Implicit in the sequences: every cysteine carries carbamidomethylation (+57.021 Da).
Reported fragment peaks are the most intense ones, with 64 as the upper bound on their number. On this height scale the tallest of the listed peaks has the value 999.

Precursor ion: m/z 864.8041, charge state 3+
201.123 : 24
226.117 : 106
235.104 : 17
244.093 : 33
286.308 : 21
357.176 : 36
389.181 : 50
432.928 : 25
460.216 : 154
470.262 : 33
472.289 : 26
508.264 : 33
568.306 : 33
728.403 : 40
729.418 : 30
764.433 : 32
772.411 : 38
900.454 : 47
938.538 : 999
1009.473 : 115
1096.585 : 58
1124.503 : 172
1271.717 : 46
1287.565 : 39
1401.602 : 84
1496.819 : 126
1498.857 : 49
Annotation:
QP internal	226.117
PQY internal	389.181
PQYA internal	460.216
y4	472.289
PTLQQ internal	568.306
y6	728.403
b7	772.411
b8	900.454
y8	938.538
b10	1096.585
y11	1271.717
y13	1496.819
Peptide call: FGQPTLQQPVPQYAVPLQQSPIR - strong, 90%
Mass error: +1.7 ppm | Share of listed intensity explained: 70% | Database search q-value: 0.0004 | Order not shown by the fragments: F1-Q7, P9-V10, P11-Q12, Y13-V15, P16-L17, S20-R23
Probably mixed in: SLQNYDGSDLEWFR, 2+, precursor 865.40. Ions: b2 201.123, y3 508.264, y8 1009.473, y9 1124.503, y10 1287.565, y11 1401.602

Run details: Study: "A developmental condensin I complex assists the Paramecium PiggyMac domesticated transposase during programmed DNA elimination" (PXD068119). In terms of species, the sample is from Paramecium tetraurelia. The proteins were cleaved with trypsin. The mass spectrometer used for acquisition was timsTOF Pro 2.